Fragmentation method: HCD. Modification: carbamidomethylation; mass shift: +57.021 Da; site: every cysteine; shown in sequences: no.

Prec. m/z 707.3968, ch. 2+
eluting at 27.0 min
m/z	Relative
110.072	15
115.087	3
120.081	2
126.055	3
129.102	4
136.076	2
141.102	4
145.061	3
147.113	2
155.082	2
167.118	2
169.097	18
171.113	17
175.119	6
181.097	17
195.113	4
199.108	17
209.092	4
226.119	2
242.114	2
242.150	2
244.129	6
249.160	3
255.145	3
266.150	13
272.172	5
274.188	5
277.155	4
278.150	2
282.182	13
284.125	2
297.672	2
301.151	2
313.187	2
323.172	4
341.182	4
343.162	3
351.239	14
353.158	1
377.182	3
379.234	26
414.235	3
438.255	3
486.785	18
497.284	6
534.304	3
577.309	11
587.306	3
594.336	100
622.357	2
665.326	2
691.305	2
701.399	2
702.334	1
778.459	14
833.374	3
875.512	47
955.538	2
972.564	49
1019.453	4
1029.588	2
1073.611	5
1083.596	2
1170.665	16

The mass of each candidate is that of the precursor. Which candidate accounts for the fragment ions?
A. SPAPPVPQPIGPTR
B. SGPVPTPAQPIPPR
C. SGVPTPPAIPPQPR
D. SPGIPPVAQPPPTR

The answer is C. Matched b and y fragment ions: 1 for A, 9 for B, 14 for C and 2 for D.

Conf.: firm
Interpreted peaks: y5 594.34, y9 972.56, y8 875.51, internal PPAI 379.23, y9++ 486.79, internal PA 169.10, internal PT 199.11, internal PT-CO 171.11, internal PT-H2O 181.10, y11 1170.67, y7 778.46, internal PPA 266.15, internal PAI 282.18, y5-NH3 577.31, y1 175.12, b3 244.13, y4 497.28, y10 1073.61, y2 272.17, internal PA-CO 141.10, internal PP 195.11, b4-H2O 323.17, b4 341.18, y8++ 438.26, y2-NH3 255.15, b2 145.06, b3-H2O 226.12, a4 313.19, y9-NH3 955.54, internal PP-CO 167.12